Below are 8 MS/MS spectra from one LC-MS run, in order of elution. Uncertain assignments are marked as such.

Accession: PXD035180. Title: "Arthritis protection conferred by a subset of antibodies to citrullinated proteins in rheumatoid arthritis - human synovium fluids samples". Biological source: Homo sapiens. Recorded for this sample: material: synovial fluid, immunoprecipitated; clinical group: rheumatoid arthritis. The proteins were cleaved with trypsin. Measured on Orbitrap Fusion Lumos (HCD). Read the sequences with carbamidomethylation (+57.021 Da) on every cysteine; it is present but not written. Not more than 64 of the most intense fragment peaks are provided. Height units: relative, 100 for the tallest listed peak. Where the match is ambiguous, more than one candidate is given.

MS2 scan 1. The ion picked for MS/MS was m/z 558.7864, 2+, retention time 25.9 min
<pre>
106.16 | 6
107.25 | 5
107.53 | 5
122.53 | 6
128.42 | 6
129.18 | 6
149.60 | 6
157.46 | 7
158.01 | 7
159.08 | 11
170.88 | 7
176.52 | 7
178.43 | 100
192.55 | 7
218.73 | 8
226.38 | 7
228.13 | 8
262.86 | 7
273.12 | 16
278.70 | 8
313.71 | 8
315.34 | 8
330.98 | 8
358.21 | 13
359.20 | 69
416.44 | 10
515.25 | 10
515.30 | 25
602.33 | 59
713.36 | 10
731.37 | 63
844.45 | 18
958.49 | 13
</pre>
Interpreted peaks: y5+ at 602.33 | y6+ +E at 731.37 | y7+ +L at 844.45 | b3+ +GSQ at 273.12 | b5+ +LE at 515.25 | y6-H2O+ at 713.36
Likeliest peptide: GSQLEDQALR
Confidence: 0.75
Observed mass: 1115.558 Da

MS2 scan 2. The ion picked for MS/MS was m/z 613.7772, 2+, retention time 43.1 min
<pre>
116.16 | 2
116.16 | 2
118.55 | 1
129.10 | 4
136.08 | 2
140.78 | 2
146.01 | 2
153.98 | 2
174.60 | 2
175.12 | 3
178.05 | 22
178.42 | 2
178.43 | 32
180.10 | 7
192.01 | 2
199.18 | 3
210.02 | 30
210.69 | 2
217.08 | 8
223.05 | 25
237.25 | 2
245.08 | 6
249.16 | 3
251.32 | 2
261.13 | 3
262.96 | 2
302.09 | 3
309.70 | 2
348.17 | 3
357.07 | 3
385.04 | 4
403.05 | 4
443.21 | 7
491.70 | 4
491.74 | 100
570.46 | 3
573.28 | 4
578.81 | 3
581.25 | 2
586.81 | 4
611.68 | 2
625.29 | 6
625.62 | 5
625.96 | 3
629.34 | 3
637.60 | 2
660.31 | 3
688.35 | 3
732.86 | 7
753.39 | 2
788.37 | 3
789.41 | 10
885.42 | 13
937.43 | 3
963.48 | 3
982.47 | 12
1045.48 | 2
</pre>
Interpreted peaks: nothing assigned
Likeliest peptide: no reliable match
Observed mass: 1225.540 Da

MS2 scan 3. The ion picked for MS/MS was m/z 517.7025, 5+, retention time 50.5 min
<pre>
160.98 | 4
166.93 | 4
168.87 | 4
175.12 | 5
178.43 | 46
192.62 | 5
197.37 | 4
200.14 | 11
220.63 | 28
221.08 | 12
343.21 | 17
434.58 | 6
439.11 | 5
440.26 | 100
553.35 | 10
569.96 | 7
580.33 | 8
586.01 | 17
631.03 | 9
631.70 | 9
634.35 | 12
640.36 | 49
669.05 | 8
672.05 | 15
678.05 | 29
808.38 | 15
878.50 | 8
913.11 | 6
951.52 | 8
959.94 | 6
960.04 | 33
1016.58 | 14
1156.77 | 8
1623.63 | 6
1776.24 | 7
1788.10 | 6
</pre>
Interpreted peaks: y1+ +R at 175.12 | y3+ +PA at 343.21 | y4+ +P at 440.26 | y4++ at 220.63 | y5+ +L at 553.35 | b16++ at 878.50 | b16+++ at 586.01 | b17++ +Y at 960.04 | b17+++ at 640.36 | b18++ +L at 1016.58 | b18+++ at 678.05 | b17-NH3++ at 951.52
Likeliest peptide: QTISRPKGVALHRPDVYLLPPAR
Confidence: 0.90
Bond coverage: 6 of 22
Observed mass: 2583.476 Da

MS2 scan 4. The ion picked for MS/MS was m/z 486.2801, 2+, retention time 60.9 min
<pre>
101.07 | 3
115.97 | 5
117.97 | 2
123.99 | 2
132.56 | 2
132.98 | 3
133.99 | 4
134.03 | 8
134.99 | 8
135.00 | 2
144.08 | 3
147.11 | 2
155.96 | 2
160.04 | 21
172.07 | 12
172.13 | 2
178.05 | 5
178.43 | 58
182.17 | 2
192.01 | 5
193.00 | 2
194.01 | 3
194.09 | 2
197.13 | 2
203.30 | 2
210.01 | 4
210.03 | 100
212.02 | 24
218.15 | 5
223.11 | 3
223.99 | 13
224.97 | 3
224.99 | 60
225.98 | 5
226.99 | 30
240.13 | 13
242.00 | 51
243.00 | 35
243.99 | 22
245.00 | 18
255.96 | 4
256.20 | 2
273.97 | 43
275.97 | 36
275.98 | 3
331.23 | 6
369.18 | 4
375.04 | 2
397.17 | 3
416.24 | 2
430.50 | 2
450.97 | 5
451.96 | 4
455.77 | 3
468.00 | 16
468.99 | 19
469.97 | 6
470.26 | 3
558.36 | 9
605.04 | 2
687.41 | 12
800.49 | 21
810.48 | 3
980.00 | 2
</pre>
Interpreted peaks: nothing assigned
Likeliest peptide: no peptide assigned
Observed mass: 970.546 Da

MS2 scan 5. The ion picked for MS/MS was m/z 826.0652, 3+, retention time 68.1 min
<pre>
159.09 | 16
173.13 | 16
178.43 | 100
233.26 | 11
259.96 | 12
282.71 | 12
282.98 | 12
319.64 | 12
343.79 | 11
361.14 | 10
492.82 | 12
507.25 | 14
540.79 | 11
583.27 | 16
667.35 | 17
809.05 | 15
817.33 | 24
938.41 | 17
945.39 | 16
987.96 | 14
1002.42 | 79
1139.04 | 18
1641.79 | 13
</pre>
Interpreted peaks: y4+ at 583.27 | y6+ +SM(ox) at 817.33 | y7+ +Q at 945.39 | y8+ +G at 1002.42 | y16++ at 987.96 | y8-CH4SO+ at 938.41 | a2+ at 173.13 | Imm-W at 159.09
Likeliest peptide: VTSTLTIKESDWLGQSM(ox)FTCR
Confidence: 0.90
Bond coverage: 5 of 20
Observed mass: 2475.174 Da

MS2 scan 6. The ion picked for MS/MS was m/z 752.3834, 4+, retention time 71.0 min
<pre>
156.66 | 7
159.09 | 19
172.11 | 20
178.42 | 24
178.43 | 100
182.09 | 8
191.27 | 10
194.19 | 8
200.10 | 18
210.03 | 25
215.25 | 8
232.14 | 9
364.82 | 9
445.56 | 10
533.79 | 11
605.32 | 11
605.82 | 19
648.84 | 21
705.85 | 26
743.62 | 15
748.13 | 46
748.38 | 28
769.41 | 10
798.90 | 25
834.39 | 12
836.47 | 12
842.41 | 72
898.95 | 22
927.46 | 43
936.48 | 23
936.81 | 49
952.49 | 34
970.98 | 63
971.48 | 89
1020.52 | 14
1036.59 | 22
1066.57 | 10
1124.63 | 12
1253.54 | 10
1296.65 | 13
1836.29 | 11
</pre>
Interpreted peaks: y2+ +GR at 232.14 | y9+ at 952.49 | y12++ +GSI at 605.32 | y13+ +S at 1296.65 | y13++ at 648.84 | y14++ +N at 705.85 | y16++ +SW at 842.41 | y17++ +I at 898.95 | y18++ +G at 927.46 | y19++ +S at 970.98 | y20++ +V at 1020.52 | y27+++ at 936.48 | b2+ +QA at 200.10 | b10+ at 1066.57 | b10++ at 533.79 | b12++ +SG at 605.82 | b19++ at 971.48 | b2-H2O+ at 182.09 | a2+ at 172.11 | precursor-NH3++++ at 748.13 | Imm-W at 159.09 | precursor-NH3++++ 13C at 748.38 | y27+++ 13C at 936.81
Likeliest peptide: QAPGKGLEWVSGISWNSGSIGYADSVKGR
Confidence: 0.90
Bond coverage: 12 of 28
Observed mass: 3005.504 Da

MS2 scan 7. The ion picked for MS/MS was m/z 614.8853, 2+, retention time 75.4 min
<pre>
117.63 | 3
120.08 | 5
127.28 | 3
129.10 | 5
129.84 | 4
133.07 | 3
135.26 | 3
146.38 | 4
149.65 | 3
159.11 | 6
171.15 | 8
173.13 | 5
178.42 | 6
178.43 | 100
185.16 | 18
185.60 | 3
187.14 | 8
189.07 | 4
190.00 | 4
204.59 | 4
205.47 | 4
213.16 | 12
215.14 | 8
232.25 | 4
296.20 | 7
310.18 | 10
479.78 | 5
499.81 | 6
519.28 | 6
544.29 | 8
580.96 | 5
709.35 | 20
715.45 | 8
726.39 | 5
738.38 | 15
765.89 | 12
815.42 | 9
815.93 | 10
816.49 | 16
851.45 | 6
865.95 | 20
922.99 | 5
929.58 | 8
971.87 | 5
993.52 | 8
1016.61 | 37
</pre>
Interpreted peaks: y6+ at 715.45 | y7+ +T at 816.49 | y8+ +L at 929.58 | y9+ +S at 1016.61 | b2+ +LV at 213.16 | y9-H2O++ at 499.81 | a2+ at 185.16
Likeliest peptide: LVSLTLNLVTR
Confidence: 0.80
Observed mass: 1227.756 Da

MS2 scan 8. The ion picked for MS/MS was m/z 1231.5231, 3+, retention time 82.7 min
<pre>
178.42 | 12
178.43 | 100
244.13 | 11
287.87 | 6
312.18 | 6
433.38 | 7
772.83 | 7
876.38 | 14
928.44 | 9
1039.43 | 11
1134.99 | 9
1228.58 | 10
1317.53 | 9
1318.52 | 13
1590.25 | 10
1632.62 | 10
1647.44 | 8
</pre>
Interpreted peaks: nothing assigned
Likeliest peptide: unknown
Observed mass: 3691.547 Da